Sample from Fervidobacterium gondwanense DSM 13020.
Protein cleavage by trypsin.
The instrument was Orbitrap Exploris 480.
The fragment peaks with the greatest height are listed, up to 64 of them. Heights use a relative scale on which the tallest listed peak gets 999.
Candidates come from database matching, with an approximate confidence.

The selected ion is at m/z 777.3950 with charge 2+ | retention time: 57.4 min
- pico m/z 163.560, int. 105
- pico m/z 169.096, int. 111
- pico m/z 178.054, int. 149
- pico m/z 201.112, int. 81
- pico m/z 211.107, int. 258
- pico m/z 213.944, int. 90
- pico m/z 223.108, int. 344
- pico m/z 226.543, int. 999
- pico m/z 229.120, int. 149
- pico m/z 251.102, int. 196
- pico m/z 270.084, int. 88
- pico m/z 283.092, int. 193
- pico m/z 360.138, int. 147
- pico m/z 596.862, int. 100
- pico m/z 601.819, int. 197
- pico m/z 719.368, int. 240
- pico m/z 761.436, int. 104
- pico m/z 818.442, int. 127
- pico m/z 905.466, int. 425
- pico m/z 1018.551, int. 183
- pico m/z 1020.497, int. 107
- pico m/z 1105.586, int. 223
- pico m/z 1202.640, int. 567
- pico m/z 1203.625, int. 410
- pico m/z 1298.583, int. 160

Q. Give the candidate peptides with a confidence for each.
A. SYTPSLSVSQDITR
Probability: 0.99

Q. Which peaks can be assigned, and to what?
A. a2 at 223.108, int(DI) at 229.120, b2 at 251.102, y11^2+ at 601.819, y6 at 719.368, y7 at 818.442, y8 at 905.466, y9 at 1018.551, y10 at 1105.586, y11 at 1202.640

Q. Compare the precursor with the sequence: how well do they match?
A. m/z calculated: 777.3939. Resulting error: +1.4 ppm.